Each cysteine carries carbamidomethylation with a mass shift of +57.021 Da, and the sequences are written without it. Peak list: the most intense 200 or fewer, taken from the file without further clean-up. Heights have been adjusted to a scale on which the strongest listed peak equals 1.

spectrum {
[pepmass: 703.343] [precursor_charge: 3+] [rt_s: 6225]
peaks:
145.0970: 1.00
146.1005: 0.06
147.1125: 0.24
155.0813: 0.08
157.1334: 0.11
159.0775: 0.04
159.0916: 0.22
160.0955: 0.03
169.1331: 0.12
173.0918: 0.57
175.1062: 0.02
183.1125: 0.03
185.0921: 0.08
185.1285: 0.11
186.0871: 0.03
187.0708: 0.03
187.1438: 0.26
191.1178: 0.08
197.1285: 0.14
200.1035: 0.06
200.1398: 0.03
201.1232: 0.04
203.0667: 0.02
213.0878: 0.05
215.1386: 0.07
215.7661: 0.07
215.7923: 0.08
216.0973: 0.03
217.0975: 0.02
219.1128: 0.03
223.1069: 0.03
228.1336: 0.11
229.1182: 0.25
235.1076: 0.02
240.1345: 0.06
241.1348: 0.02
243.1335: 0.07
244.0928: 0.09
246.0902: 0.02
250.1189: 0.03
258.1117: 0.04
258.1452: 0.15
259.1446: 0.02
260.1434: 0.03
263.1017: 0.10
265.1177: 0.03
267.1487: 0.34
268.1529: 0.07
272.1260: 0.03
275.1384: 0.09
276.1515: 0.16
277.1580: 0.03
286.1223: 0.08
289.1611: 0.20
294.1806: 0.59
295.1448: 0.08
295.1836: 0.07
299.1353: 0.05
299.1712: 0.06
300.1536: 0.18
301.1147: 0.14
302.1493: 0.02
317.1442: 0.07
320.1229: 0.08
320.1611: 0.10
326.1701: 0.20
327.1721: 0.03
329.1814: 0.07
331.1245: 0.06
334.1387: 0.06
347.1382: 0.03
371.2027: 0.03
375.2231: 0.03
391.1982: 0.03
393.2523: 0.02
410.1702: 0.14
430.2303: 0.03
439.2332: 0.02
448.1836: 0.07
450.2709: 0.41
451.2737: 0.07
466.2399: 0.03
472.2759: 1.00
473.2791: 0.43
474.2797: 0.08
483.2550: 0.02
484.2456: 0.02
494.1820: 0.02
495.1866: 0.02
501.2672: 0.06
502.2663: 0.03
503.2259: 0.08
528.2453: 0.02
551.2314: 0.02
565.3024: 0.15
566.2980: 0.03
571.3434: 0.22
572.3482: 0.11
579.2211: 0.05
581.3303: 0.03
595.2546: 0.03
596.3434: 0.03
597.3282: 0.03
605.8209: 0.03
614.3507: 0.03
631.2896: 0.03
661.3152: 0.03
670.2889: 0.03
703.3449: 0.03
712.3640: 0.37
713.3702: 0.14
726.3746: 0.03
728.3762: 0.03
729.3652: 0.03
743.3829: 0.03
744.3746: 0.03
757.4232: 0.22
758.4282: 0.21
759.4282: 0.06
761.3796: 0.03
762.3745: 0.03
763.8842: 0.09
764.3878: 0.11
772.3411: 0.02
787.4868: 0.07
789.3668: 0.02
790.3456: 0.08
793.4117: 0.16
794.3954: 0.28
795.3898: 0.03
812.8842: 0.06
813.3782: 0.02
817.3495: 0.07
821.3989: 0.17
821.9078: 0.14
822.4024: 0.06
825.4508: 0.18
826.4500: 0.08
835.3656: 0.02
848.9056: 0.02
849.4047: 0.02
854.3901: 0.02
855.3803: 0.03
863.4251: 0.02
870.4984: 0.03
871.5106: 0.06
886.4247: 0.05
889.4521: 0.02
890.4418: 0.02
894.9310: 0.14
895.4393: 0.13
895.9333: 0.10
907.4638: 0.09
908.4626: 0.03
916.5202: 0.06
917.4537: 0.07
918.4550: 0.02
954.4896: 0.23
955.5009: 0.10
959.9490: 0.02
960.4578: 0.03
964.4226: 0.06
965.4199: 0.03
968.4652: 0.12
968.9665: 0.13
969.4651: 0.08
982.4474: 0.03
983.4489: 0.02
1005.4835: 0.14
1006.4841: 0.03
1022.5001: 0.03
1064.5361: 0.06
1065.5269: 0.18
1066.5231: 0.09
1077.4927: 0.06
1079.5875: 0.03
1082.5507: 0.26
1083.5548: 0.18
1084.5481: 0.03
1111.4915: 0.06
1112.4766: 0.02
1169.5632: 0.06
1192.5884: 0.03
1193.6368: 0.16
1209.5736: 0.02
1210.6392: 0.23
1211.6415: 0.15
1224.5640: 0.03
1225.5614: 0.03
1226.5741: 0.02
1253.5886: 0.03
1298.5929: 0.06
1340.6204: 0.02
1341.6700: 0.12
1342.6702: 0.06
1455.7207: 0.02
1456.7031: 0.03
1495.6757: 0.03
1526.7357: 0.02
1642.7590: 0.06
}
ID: TAFFDANMKQEIFDGVFK
Confidence: 99%
Modifications: none; Elemental formula: C98H142N22O28S; Protein: CRISPR-associated endonuclease Cas9 (cas9, Q8DTE3); Taxon: Streptococcus mutans; Precursor neutral mass: 2107.007 Da
Assigned peaks: y1 at 147.1125, y2 at 294.1806, y3 at 393.2523, y3++ at 197.1285, y4 at 450.2709, y5 at 565.3024, y6 at 712.3640, y7 at 825.4508, y8 at 954.4896, y9 at 1082.5507, y10 at 1210.6392, y10++ at 605.8209, y11 at 1341.6700, y12 at 1455.7207, y12++ at 728.3762, y13++ at 763.8842, y14++ at 821.3989, y15++ at 894.9310, y16++ at 968.4652, b2 at 173.0918, b3 at 320.1611, y9-H2O at 1064.5361, y9-NH3 at 1065.5269, y14-NH3++ at 812.8842, y15-NH3++ at 886.4247, y16-NH3++ at 959.9490, b2-H2O at 155.0813, b3-H2O at 302.1493, a2 at 145.0970, p+++ at 703.3449, internal DA-CO at 159.0775, internal AN at 186.0871, internal DA at 187.0708, internal AF-CO at 191.1178, internal EI-CO at 215.1386, internal AF at 219.1128, internal FD-CO at 235.1076, internal EI at 243.1335, internal NM at 246.0902, internal MK at 260.1434, internal FD at 263.1017, internal FF-CO at 267.1487, internal DGV at 272.1260, internal FF at 295.1448, internal DAN at 301.1147, internal FDG at 320.1229, internal FDA at 334.1387, internal FFD at 410.1702, internal FDAN at 448.1836, a2 M+1 at 146.1005, internal FF-CO M+1 at 268.1529, y2 M+1 at 295.1836, y4 M+1 at 451.2737, y6 M+1 at 713.3702, y13++ M+1 at 764.3878, y14++ M+1 at 821.9078, y14++ M+2 at 822.4024, y7 M+1 at 826.4500, y15++ M+1 at 895.4393, y15++ M+2 at 895.9333, y8 M+1 at 955.5009, y16-NH3++ M+1 at 960.4578, y16++ M+1 at 968.9665, y16++ M+2 at 969.4651, y9-NH3 M+1 at 1066.5231, y9 M+1 at 1083.5548, y10 M+1 at 1211.6415, y11 M+1 at 1342.6702
Probable co-eluting peptide: TTNLALEYSDQLWVPVEK, 3+, precursor 702.70. Ions: b3 at 317.1442, y3 at 375.2231, b4 at 430.2303, y4 at 472.2759, b5 at 501.2672, y5 at 571.3434, b6 at 614.3507, y6 at 757.4232

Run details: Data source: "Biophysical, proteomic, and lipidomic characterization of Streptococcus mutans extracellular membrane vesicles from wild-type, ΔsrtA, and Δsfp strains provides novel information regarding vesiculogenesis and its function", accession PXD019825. The analysed material came from Streptococcus mutans serotype C. Sample conditions: material: cytoplasmic membrane; medium: Terleckyj defined medium; genotype: srtA deletion. Proteolysis: trypsin. The spectra were recorded on Q Exactive HF.